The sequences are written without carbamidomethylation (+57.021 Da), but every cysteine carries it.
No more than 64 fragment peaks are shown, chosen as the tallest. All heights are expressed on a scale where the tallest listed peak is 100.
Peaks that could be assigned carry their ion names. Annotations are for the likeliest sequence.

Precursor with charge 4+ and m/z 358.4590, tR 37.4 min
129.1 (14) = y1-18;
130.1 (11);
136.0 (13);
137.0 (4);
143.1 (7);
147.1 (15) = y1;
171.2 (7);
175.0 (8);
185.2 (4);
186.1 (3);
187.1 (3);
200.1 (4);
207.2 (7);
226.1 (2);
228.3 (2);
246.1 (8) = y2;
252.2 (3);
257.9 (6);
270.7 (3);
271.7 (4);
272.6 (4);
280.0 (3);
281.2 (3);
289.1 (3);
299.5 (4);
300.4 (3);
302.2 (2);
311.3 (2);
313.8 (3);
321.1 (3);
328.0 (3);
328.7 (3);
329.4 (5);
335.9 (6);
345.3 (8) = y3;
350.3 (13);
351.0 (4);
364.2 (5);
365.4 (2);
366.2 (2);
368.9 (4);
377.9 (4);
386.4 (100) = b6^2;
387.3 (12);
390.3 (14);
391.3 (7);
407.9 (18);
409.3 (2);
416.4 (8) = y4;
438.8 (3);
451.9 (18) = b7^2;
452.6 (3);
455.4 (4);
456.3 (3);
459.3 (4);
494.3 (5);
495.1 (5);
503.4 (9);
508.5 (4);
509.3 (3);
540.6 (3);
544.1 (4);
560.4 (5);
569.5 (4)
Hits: {"TLRREDMLAVVK": 0.99}
Elemental formula: C61H111N19O18S
Mass error: -0.4 ppm
Bonds covered: 6 of 11
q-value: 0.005
Source protein: DNA-directed RNA polymerase subunit beta (rpoB, A9W8N8)
Location: 427-438
Organism: Methylorubrum extorquens

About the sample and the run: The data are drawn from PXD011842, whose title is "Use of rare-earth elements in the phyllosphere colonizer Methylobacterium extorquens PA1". The sample comes from Methylorubrum extorquens PA1. Experimental condition: strain: PA1; material: bacterial cells. The proteins underwent trypsin digestion. MS/MS on Orbitrap Fusion, fragmentation by HCD. The fragment scans are low resolution (about ±0.5 m/z).